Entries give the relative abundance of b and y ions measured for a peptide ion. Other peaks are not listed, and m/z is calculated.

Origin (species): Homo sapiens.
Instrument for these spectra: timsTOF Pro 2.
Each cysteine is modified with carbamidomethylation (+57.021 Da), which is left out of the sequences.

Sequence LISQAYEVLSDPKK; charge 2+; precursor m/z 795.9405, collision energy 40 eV
(372.261) 821 "y3+"
(442.266) 552 "b4+"
(513.303) 813 "b5+"
(574.320) 716 "y5+"
(687.404) 784 "y6+"
(786.472) 1000 "y7+"
(915.515) 313 "y8+"
(1078.578) 963 "y9+"
(1104.594) 366 "b10+"
(1149.615) 634 "y10+"
(1277.674) 545 "y11+"
(1364.706) 612 "y12+"

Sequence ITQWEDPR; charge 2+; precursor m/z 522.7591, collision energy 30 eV
(272.172) 1000 "y2+"
(343.198) 306 "b3+"
(387.199) 456 "y3+"
(516.241) 553 "y4+"
(702.321) 529 "y5+"
(773.346) 447 "b6+"
(830.379) 772 "y6+"
(931.427) 529 "y7+"

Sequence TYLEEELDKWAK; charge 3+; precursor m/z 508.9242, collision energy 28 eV
(265.118) 297 "b2+"
(404.229) 164 "y3+"
(507.245) 255 "b4+"
(509.764) 454 "y8++"
(532.324) 517 "y4+"
(574.285) 480 "y9++"
(630.827) 1000 "y10++"
(647.351) 247 "y5+"
(712.359) 565 "y11++"
(760.435) 329 "y6+"
(889.478) 286 "y7+"
(1018.520) 424 "y8+"
(1147.563) 223 "y9+"
(1260.647) 247 "y10+"

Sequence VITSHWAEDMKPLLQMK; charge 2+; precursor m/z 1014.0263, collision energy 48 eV
(519.296) 1000 "y4+"
(538.298) 555 "b5+"
(724.378) 600 "b6+"
(795.415) 409 "b7+"
(924.457) 191 "b8+"
(988.568) 773 "y8+"
(1103.595) 409 "y9+"

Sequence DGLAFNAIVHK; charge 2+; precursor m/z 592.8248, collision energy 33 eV
(284.172) 729 "y2+"
(286.140) 1000 "b3+"
(357.177) 371 "b4+"
(383.240) 371 "y3+"
(496.324) 533 "y4+"
(567.361) 355 "y5+"
(618.288) 371 "b6+"
(681.404) 919 "y6+"
(689.325) 463 "b7+"
(828.473) 656 "y7+"
(899.510) 703 "y8+"
(901.478) 266 "b9+"
(1038.537) 108 "b10+"

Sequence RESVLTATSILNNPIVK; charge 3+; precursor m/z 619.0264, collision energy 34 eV
(456.318) 781 "y4+"
(472.251) 525 "b4+"
(570.361) 582 "y5+"
(586.338) 167 "b11++"
(684.404) 1000 "y6+"
(686.383) 572 "b6+"
(757.420) 288 "b7+"
(797.488) 656 "y7+"
(858.468) 851 "b8+"
(910.572) 288 "y8+"
(945.500) 270 "b9+"
(997.604) 433 "y9+"
(1058.584) 340 "b10+"
(1098.652) 409 "y10+"

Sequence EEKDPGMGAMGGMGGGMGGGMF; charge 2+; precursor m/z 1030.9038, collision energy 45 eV
(297.127) 564 "y2+"
(411.170) 446 "y4+"
(468.191) 1000 "y5+"
(502.214) 449 "b4+"
(599.232) 321 "y6+"
(599.267) 512 "b5+"
(656.253) 394 "y7+"
(713.275) 422 "y8+"
(770.296) 362 "y9+"
(787.329) 258 "b7+"
(844.351) 334 "b8+"
(901.336) 188 "y10+"
(915.388) 282 "b9+"
(958.358) 355 "y11+"
(1015.379) 449 "y12+"
(1046.428) 610 "b10+"
(1146.420) 307 "y13+"
(1217.457) 373 "y14+"
(1274.479) 160 "y15+"
(1291.512) 279 "b13+"
(1348.533) 324 "b14+"
(1405.519) 453 "y16+"
(1462.540) 35 "y17+"
(1559.593) 105 "y18+"
(1593.616) 108 "b17+"
(1650.638) 251 "b18+"
(1674.620) 160 "y19+"

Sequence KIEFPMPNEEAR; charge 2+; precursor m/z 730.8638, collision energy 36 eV
(242.186) 347 "b2+"
(371.229) 426 "b3+"
(518.297) 470 "b4+"
(618.284) 518 "y5+"
(715.337) 466 "y6+"
(746.391) 315 "b6+"
(846.377) 478 "y7+"
(943.430) 1000 "y8+"
(1090.499) 422 "y9+"
(1219.541) 366 "y10+"
(1332.625) 502 "y11+"

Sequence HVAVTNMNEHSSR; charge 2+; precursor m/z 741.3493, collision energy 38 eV
(237.135) 832 "b2+"
(308.172) 832 "b3+"
(407.240) 677 "b4+"
(508.288) 626 "b5+"
(729.327) 1000 "y6+"
(753.371) 684 "b7+"
(860.368) 65 "y7+"
(867.414) 819 "b8+"
(974.411) 709 "y8+"
(996.457) 445 "b9+"
(1075.458) 652 "y9+"
(1133.516) 478 "b10+"
(1174.527) 877 "y10+"
(1245.564) 845 "y11+"
(1307.580) 606 "b12+"
(1344.632) 961 "y12+"

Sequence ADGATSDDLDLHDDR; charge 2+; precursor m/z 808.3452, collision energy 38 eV
(290.146) 687 "y2+"
(405.173) 91 "y3+"
(542.232) 950 "y4+"
(618.237) 828 "b7+"
(655.316) 1000 "y5+"
(1113.481) 798 "y9+"
(1200.513) 717 "y10+"
(1301.560) 545 "y11+"
(1326.544) 838 "b13+"
(1372.598) 879 "y12+"

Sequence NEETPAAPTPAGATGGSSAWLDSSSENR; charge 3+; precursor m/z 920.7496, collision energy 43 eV
(373.135) 442 "b3+"
(474.183) 322 "b4+"
(505.237) 422 "y4+"
(571.236) 426 "b5+"
(592.269) 465 "y5+"
(642.273) 287 "b6+"
(679.301) 329 "y6+"
(713.310) 523 "b7+"
(794.328) 457 "y7+"
(810.363) 434 "b8+"
(907.412) 430 "y8+"
(911.411) 539 "b9+"
(925.419) 1000 "y19++"
(1008.463) 411 "b10+"
(1024.469) 546 "y21++"
(1059.988) 542 "y22++"
(1079.500) 217 "b11+"
(1093.491) 345 "y9+"
(1095.506) 395 "y23++"
(1136.522) 512 "b12+"
(1144.033) 457 "y24++"
(1164.528) 318 "y10+"
(1207.559) 198 "b13+"
(1251.560) 97 "y11+"
(1308.607) 287 "b14+"
(1365.628) 357 "b15+"
(1395.614) 372 "y13+"
(1452.635) 128 "y14+"
(1509.682) 50 "b17+"
(1553.683) 143 "y15+"
(1667.751) 333 "b19+"